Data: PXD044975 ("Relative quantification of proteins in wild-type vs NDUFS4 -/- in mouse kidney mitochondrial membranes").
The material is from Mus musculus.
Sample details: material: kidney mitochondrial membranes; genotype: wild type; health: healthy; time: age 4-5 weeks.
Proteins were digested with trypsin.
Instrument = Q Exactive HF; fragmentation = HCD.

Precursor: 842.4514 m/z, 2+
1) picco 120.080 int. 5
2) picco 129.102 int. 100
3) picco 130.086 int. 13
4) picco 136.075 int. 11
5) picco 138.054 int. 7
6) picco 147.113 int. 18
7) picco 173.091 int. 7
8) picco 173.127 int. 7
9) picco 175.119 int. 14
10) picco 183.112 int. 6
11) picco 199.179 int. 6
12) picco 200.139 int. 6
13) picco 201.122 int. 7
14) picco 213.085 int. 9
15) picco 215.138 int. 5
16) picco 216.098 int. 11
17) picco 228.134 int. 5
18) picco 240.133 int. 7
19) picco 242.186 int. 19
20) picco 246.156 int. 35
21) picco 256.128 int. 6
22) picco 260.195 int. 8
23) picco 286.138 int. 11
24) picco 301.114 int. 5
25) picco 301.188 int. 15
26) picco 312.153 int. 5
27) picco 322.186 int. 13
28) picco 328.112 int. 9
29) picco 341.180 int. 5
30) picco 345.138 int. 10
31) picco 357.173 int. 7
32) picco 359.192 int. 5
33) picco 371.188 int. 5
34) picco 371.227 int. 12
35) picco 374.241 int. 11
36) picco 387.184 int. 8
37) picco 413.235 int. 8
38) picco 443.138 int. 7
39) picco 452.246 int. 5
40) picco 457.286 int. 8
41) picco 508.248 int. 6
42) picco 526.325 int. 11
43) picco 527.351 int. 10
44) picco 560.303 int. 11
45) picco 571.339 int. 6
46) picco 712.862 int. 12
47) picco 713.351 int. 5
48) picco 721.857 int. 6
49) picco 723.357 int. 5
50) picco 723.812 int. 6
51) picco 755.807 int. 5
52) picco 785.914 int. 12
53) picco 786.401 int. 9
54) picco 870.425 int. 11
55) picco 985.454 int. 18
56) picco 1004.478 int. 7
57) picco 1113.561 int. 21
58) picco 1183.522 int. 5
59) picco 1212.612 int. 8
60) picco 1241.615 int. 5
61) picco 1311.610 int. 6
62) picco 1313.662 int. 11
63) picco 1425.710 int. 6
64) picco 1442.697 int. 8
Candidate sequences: {"IKETVKDFYGENIK": 0.99}
Residues the ladder does not order: G10-E11
Annotated peaks:
mz,ion
147.113,y1
260.195,y2
374.241,y3
560.303,y5
723.357,y6
870.425,y7
985.454,y8
1113.561,y9
1212.612,y10
1313.662,y11
1442.697,y12
721.857,y12++
785.914,y13++
242.186,b2
371.227,b3
571.339,b5
712.862,b12++
129.102,y1-H2O
130.086,y1-NH3
1425.710,y12-NH3
713.351,y12-NH3++
301.114,int GEN
341.180,int KET-H2O
357.173,int ENI
359.192,int KET
120.080,imm. F
136.075,imm. Y